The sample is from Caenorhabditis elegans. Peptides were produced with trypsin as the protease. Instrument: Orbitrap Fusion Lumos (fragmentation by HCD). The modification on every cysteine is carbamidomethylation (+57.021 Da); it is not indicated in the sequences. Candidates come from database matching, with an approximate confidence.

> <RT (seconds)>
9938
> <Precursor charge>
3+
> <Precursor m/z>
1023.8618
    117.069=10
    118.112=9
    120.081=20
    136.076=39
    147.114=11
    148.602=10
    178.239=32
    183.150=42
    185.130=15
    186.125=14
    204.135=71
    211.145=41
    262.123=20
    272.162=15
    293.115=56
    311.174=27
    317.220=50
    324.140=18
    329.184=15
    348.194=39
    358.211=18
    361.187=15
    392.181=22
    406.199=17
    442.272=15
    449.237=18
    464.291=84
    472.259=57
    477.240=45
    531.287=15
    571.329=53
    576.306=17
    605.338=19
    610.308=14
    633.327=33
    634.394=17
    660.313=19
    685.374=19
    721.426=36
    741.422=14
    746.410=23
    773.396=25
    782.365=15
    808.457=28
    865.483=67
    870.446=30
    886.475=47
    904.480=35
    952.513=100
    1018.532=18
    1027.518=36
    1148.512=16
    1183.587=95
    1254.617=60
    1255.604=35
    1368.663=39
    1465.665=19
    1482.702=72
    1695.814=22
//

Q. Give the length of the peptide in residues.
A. 30 amino acid residues.

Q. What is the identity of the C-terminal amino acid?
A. The residue is lysine (K).

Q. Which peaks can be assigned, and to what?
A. 147.114 = y1; 204.135 = y2; 317.220 = y3; 464.291 = y4; 634.394 = y6; 721.426 = y7; 808.457 = y8; 865.483 = y9; 952.513 = y10; 1183.587 = y12; 1254.617 = y13; 1368.663 = y14; 1482.702 = y15; 1695.814 = y17; 185.130 = b2; 348.194 = b3; 477.240 = b4; 576.306 = b5; 633.327 = b6; 746.410 = b7; 904.480 = b9; 186.125 = y2-18; 1465.665 = y15-17; 886.475 = b9-18; 183.150 = int. IP-28; 211.145 = int. IP; 272.162 = int. GLT; 293.115 = int. YE; 329.184 = int. GLTG; 358.211 = int. PIF; 361.187 = int. FNV; 392.181 = int. YEV; 406.199 = int. LYE; 472.259 = int. PIFN; 571.329 = int. PIFNV; 685.374 = int. PIFNVN; 120.081 = imm(F); 136.076 = imm(Y)

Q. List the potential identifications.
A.
* ALYEVGLTGIPIFNVNNACASGSSGLFLGK [very strong]

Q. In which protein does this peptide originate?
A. Non-specific lipid-transfer protein-like 2 (daf-22, G5EDP2), residues 69 to 98.

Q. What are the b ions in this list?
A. b2, b3, b4, b5, b6, b7 and b9.

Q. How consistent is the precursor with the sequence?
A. The m/z should be 1023.8620 in theory, so the error is -0.2 ppm.

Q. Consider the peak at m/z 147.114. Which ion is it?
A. You are looking at y1 at m/z 147.114, which corresponds to the last residue (K), charge 1+.